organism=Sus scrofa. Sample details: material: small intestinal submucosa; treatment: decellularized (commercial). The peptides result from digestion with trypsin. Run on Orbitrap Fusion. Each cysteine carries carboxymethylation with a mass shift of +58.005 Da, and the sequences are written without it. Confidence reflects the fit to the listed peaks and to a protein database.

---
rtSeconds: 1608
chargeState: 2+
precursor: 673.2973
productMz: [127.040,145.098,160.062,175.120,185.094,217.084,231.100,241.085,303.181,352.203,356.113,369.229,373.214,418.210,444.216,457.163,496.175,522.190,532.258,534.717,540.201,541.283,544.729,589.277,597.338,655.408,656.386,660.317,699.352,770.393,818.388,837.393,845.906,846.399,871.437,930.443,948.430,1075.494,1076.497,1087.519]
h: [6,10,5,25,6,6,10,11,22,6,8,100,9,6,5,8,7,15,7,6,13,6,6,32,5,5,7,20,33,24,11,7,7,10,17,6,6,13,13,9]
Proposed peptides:
  EEDTTAGTGDPPR (very strong)
Molecular formula: C53H84N16O25; Calculated monoisotopic mass: 1344.5794 Da; Precursor error: +0.5 ppm; Share of listed intensity explained: 50%; Cleavages seen: 7 of 12; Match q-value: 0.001; Precursor neutral mass: 1344.580 Da; Order not shown by the fragments: D3-T4, G7-T8, G9-D10
Explained peaks: 175.120 (y1), 369.229 (y3), 541.283 (y5), 699.352 (y7), 770.393 (y8), 871.437 (y9), 1087.519 (y11), 352.203 (y3-NH3), 241.085 (b2-H2O), 356.113 (b3-H2O), 457.163 (b4-H2O), 231.100 (a2), 217.084 (internal DT)